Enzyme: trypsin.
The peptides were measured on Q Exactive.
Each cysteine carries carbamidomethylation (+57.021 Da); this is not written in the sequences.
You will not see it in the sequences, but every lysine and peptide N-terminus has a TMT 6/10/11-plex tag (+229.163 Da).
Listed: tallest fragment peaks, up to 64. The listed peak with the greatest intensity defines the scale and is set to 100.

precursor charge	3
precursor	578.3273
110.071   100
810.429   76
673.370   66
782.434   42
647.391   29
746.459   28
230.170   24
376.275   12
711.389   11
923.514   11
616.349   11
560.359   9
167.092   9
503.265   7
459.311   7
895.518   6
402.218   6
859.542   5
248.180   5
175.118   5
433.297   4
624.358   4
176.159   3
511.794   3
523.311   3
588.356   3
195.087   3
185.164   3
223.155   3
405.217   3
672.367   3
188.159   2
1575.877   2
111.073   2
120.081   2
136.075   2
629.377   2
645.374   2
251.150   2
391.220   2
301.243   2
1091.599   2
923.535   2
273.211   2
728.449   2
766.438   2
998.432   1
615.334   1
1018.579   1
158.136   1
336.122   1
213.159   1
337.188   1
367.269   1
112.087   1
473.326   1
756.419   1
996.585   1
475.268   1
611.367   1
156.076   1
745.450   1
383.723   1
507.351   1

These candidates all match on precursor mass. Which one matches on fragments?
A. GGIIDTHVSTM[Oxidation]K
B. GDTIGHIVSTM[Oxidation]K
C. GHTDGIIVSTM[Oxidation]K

B, peptide GDTIGHIVSTM[Oxidation]K.

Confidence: 99%
Peak labels: immonium H = 110.07; immonium H isotope = 111.07; int GH-CO = 167.09; int IV-CO = 185.16; int GH = 195.09; int IV = 213.16; int HI-CO = 223.16; tag ion = 230.17; int HI = 251.15; int STM[Oxidation] = 336.12; y1 = 376.28; b2 = 402.22; y2-CH4SO = 459.31; a3 = 475.27; b3 = 503.27; b8++ = 511.79; y2 = 523.31; y3-CH4SO = 560.36; a4 = 588.36; b4 = 616.35; y3 = 624.36; a5 = 645.37; y4-CH4SO = 647.39; b5 = 673.37; y4 = 711.39; y5-CH4SO = 746.46; a6 = 782.43; b6 = 810.43; y6-CH4SO = 859.54; a7 = 895.52; b7 = 923.51; y6 = 923.54; b9-H2O = 1091.60